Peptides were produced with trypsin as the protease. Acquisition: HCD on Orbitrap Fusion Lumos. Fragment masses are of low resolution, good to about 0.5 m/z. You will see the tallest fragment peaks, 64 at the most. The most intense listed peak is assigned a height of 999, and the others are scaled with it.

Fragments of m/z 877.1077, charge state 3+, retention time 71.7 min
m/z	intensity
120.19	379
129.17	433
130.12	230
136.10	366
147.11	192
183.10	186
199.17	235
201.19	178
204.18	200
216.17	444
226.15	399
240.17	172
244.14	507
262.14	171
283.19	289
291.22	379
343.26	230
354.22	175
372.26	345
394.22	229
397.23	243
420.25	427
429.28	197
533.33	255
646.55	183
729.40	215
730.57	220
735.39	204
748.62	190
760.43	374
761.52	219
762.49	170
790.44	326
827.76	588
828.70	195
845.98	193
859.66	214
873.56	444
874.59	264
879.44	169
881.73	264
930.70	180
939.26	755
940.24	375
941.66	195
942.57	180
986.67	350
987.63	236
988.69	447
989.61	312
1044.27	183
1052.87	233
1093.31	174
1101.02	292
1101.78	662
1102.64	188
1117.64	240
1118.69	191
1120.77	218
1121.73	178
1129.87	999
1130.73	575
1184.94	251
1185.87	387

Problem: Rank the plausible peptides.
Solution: NEQGPQVDEEQFNKILNLIESGK
Match confidence: very high, 99%

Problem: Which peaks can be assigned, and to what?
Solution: y_20++ (1129.87), y_16++ (939.26), b_2 (244.14), y_17++ (988.69), a_2 (216.17), y_8 (873.56), y_1-H2O (129.17), y_4 (420.25), b_2-H2O (226.15), imm(F) (120.19), y_3 (291.22), y_7 (760.43), y_9 (986.67), b_3 (372.26), y_19++ (1101.02), y_8 M+1 (874.59), y_15++ (881.73), y_5 (533.33), y_9 M+1 (987.63), y_18++ (1052.87), y_7 M+1 (761.52), y_20-H2O++ (1120.77), b_7-H2O (735.39), y_2 (204.18), b_4 (429.28), y_1 (147.11), y_6 (646.55), b_3-H2O (354.22)

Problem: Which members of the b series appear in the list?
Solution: b2, b3 and b4.

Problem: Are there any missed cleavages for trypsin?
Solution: 1; cleavage was missed after K14.